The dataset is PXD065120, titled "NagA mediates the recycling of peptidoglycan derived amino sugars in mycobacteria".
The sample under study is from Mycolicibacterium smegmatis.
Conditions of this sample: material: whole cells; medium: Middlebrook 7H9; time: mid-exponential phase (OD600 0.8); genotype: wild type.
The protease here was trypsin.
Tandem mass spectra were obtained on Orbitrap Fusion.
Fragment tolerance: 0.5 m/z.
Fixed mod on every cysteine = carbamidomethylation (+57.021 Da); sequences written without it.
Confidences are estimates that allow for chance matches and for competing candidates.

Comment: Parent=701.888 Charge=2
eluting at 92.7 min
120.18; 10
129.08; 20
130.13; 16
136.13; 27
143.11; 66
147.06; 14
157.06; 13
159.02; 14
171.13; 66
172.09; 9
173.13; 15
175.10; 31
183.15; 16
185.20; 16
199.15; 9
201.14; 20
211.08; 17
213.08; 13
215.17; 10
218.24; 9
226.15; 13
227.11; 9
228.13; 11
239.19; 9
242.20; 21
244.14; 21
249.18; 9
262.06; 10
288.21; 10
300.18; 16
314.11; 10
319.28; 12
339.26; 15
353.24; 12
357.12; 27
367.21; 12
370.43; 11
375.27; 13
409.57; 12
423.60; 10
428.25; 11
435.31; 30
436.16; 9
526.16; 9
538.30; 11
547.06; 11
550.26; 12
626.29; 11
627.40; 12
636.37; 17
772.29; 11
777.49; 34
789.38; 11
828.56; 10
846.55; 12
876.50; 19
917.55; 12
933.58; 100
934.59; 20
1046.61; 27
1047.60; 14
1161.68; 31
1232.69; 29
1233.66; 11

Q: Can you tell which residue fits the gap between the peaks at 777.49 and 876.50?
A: It works out to 99.01, which fits valine (V) (residue mass 99.07).

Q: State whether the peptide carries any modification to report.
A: No modification to report.

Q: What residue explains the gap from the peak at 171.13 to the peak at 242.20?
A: A residue mass of 71.04, that of alanine (A), matches the observed gap of 71.07.

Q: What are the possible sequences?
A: AVADLGVNIDFIR (prob. 99%)

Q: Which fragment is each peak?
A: y1 175.10; y2 288.21; y3 435.31; y4 550.26; y6 777.49; y7 876.50; y8 933.58; y9 1046.61; y10 1161.68; y11 1232.69; b2 171.13; b3 242.20; b4 357.12; b7 626.29; y1-18 157.06; b4-18 339.26; a2 143.11; imm(F) 120.18; y3 M+1 436.16; y8 M+1 934.59; y9 M+1 1047.60; y11 M+1 1233.66

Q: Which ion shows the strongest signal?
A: The peak at m/z 933.58 comes from y8, that is, the last 8 residues (GVNIDFIR), charge 1+.

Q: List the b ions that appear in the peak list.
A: b2, b3, b4 and b7.

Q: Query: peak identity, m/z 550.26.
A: m/z 550.26 is labelled y4, which refers to the last 4 residues (DFIR), charge 1+.

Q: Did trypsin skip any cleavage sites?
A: Missed cleavages: none.